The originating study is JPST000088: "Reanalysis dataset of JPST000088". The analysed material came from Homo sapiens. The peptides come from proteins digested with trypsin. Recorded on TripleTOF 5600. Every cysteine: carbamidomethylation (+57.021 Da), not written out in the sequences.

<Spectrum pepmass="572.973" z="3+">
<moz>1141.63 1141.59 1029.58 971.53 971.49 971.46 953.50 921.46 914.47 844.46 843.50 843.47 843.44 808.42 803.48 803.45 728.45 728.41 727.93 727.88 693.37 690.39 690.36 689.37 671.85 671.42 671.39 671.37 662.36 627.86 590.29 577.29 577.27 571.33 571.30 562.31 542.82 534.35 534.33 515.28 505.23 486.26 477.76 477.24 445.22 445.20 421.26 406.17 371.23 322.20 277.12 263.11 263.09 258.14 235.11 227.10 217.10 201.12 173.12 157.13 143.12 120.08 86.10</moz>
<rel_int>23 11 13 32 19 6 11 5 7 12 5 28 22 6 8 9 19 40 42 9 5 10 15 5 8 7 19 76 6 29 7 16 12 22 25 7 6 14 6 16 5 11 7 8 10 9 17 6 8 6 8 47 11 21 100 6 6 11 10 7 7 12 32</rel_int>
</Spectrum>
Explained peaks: 421.26 (y3); 534.35 (y4); 671.39 (y5); 728.41 (y6); 843.44 (y7); 971.53 (y8); 486.26 (y8^2); 1141.63 (y10); 571.30 (y10^2); 627.86 (y11^2); 671.37 (y12^2); 263.11 (b2); 953.50 (y8-18); 477.24 (y8-18^2); 562.31 (y10-18^2); 662.36 (y12-18^2); 445.20 (b4-18); 971.49 (b9-18); 689.37 (b13-18^2); 235.11 (a2); 201.12 (int(IS)); 371.23 (int(ISLG)); 86.10 (L/I immonium); 120.08 (F immonium)
Leading candidate: DFISLGLQDGHLVFR
Certainty: 90%
Monoisotopic mass: 1715.8995 Da; Bonds covered: 10 of 14; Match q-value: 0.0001; Protein's organism: Homo sapiens